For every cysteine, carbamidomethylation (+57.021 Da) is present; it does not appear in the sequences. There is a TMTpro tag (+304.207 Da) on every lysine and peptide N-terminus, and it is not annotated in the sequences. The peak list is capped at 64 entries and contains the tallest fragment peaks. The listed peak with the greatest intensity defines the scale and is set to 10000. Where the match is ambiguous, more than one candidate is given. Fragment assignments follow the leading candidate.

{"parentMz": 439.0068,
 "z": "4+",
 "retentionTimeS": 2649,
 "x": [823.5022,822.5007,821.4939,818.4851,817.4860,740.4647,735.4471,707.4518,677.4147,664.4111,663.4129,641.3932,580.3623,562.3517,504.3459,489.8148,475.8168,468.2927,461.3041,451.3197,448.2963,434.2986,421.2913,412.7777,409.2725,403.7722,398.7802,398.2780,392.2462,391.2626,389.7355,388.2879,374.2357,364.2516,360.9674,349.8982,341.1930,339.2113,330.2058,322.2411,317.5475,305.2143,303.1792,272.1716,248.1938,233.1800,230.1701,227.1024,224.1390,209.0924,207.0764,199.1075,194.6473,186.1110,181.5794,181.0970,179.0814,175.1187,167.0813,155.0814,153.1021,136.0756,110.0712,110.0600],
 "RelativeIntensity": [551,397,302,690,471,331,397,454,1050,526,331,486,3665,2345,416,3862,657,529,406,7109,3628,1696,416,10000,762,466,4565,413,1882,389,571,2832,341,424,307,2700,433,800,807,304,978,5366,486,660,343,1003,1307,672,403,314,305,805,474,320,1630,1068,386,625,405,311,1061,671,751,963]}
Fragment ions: 451.32: y1 | 580.36: y2 | 677.41: y3 | 339.21: y3^2+ | 392.25: b1 | 412.78: b2^2+ | 448.30: b3^2+ | 562.35: y2-H2O | 330.21: y3-H2O^2+ | 403.77: b2-H2O^2+ | 489.81: b4-H3PO4^2+ | 364.25: a1 | 199.11: internal PE-CO | 209.09: internal PE-H2O | 227.10: internal PE | 504.35: internal KA | 305.21: cleaved tag
Call: SKAT[Phospho]PEK (high, 95%)
PTMs: phosphorylation on T4
Calculated monoisotopic mass: 1752.0004 Da
Precursor mass error: -1.3 ppm
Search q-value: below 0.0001
Source protein: DNA topoisomerase 2-beta (TOP2B, Q02880)

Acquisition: Material from Homo sapiens was analysed. Conditions of this sample: material: cortical organoids. Proteins were proteolysed with trypsin. Acquired on Orbitrap Fusion Lumos with HCD.